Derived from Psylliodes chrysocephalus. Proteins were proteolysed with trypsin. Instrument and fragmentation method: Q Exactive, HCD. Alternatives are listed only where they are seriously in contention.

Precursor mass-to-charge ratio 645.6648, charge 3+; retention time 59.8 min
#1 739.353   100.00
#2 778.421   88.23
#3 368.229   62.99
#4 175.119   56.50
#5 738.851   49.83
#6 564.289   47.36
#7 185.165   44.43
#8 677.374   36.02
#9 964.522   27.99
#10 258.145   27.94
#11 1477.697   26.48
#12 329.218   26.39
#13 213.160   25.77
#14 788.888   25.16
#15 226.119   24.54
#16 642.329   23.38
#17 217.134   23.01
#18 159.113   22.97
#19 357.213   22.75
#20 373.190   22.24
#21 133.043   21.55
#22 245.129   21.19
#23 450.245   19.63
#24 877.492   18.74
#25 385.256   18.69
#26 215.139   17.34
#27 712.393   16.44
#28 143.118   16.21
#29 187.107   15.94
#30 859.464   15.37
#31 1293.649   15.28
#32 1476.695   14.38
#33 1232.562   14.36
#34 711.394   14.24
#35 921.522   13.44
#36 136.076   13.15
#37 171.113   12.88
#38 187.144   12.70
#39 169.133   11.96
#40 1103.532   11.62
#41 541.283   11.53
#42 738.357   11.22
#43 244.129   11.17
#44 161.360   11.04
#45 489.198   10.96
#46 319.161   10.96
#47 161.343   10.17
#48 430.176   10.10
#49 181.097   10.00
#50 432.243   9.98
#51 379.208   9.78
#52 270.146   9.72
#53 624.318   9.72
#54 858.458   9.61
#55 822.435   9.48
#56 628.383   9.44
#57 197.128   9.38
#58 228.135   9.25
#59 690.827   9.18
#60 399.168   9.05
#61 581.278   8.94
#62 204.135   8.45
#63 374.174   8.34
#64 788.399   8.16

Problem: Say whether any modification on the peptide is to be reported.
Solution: Yes (carbamidomethylation on C3).

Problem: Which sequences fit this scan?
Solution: VIC[+57.0215]PTAPTMSVTLNAGFR (confidence 0.99)

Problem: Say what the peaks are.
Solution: 133.043 C(cam) immonium, 175.119 y1, 185.165 a2, 213.160 b2, 270.146 internal PTA, 373.190 b3, 379.208 y3, 430.176 internal C[+57.0215]PTA, 450.245 y4, 564.289 y5, 624.318 b6-18, 642.329 b6, 677.374 y6, 778.421 y7, 877.492 y8, 964.522 y9

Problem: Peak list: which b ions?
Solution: b2, b3 and b6.